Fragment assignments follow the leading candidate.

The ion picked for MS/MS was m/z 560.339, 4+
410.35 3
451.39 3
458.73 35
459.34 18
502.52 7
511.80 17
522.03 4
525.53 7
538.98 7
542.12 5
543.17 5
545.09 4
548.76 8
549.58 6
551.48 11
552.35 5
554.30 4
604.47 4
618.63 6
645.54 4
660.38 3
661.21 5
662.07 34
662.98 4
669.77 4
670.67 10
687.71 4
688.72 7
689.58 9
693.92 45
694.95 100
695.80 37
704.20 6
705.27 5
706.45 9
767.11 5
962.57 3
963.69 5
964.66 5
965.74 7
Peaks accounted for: 451.39 (y(1) +K(tmtpro)), 706.45 (y(4) +PSA), 618.63 (y(6)++ +PK(tmtpro)), 662.07 (y(7)++ +S), 458.73 (b(6)++), 502.52 (b(7)++ +S), 767.11 (b(9)++ +PK(tmtpro)), 511.80 (b(9)+++), 689.58 (y(4)-NH3)
ID: (tmtpro)-RPATADSPK(tmtpro)PSAK(tmtpro), probable, 90%
Mods: a TMTpro tag on the N-terminus, a TMTpro tag on K9 and a TMTpro tag on K13
Formula: C80[13C]21H171N21[15N]6O28
Calculated monoisotopic mass: 2237.3314 Da
Explained intensity: 27%
Bond coverage: 4 of 12
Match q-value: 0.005
From protein: Protein ENL (MLLT1, Q03111)
Protein positions: 286-298
Species: Homo sapiens
Order not fixed by the main ion series: R1-D6, P8-K9, P10-A12

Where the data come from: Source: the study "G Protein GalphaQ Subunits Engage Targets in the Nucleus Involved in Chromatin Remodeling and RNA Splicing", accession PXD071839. This one is from Homo sapiens. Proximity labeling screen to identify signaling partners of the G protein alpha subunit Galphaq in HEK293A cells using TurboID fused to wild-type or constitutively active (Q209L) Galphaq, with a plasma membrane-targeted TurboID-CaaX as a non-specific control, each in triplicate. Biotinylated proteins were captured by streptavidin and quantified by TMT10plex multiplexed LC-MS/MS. Conditions of this sample: strain: HEK293A; material: cells; extract: streptavidin pulldown of biotinylated proteins; multiplexed conditions: Galphaq(Q209L)-TurboID, Galphaq(wild type)-TurboID, TurboID-CaaX control. Digestion: trypsin. Spectra from Orbitrap Fusion, fragmentation method CID. Expect fragment mass errors of up to 0.5 m/z.